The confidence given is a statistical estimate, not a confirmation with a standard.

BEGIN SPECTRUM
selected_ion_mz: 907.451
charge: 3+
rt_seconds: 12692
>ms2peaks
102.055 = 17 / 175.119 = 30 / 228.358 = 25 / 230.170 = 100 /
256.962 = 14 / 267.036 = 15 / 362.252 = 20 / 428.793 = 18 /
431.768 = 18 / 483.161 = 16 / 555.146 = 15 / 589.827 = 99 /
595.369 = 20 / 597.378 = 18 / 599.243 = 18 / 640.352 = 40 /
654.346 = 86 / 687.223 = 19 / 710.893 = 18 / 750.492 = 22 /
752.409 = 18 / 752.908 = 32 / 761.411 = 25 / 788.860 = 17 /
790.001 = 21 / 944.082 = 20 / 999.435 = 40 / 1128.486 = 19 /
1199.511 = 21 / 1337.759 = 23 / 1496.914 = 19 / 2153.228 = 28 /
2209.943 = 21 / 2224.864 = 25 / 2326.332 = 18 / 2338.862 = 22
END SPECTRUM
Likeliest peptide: [TMT6plex]-YK[TMT6plex]PESDELTAEGITEFC[Methylthio]QR
Assignment confidence: high
Cleavages seen: 9 of 18; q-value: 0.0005; Observed mass: 2719.331 Da; Order not shown by the fragments: Y1-K2, P3-D6, G12-E15, F16-Q18
Identified fragments: immonium E (102.055), y1 (175.119), whole tag (230.170), b6++ (589.827), y4 (599.243), b7++ (654.346), b8++ (710.893), b2 (750.492), b9-H2O++ (752.409), b9-NH3++ (752.908), b9++ (761.411), y8 (999.435), y9 (1128.486), y10 (1199.511)

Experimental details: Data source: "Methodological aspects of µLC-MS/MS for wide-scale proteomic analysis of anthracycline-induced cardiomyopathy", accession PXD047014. Organism: Oryctolagus cuniculus. Conditions of this sample: strain: New Zealand White; material: left ventricular myocardium; tmt channels: daunorubicin-treated and saline control, 3 animals each. The digest was prepared with trypsin. Spectra were acquired by HCD fragmentation; the instrument was Q Exactive.